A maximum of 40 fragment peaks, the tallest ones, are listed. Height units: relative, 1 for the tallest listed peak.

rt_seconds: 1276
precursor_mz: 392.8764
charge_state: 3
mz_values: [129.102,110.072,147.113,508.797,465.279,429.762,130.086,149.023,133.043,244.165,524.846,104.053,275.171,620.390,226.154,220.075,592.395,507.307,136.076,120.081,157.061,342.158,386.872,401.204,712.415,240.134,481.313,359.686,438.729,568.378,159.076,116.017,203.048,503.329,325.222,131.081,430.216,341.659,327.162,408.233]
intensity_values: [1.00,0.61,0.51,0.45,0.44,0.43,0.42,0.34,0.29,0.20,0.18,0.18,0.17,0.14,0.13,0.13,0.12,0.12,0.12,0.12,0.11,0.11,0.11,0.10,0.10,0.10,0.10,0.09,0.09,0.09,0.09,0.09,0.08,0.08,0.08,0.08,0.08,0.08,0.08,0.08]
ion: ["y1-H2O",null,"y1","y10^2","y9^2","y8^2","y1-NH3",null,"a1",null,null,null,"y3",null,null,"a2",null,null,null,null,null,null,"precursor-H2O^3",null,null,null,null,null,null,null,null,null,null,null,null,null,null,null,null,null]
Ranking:
* C[+57.0215]SASNRIIGAK: 0.99
Modified residues: carbamidomethylation on C1
Chemical formula: C47H85N17O16S
Explained intensity: 50%
Bond coverage: 5 of 10
Protein's organism: Homo sapiens
Stretches of unproven order: S4-I8, G9-A10

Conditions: Sample origin: Homo sapiens. Conditions of this sample: material: brain; extract: sarkosyl-insoluble fraction; method: label-free LC-MS/MS, Q Exactive Plus. Protein digestion was performed with trypsin. The spectra were recorded with HCD fragmentation.